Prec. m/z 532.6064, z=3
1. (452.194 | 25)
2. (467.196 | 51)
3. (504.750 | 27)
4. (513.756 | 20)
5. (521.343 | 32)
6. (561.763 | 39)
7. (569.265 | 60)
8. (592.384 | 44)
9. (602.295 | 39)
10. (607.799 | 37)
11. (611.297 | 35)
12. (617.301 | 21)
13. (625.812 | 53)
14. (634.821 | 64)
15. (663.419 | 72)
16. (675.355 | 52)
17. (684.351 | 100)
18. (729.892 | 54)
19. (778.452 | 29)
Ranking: {"DLVIESHDAAFKVK with an aluminium ion in place of three protons (+23.958 Da); the site is not settled": 0.40, "another sequence or form": 0.60}
Fragment assignments: 684.351 = y12++, 663.419 = y6, 634.821 = y11++, 569.265 = y10-H2O++, 625.812 = y11-H2O++, 675.355 = y12-H2O++, 467.196 = b8++, 592.384 = y5, 521.343 = y4, 778.452 = y7

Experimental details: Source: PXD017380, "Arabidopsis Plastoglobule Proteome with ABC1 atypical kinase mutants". The sample was obtained from Arabidopsis thaliana. Recorded for this sample: strain: Col-0; time: 2.5 weeks growth; medium: soil, 16 hour photoperiod. The protease used was trypsin. MS used: Q Exactive.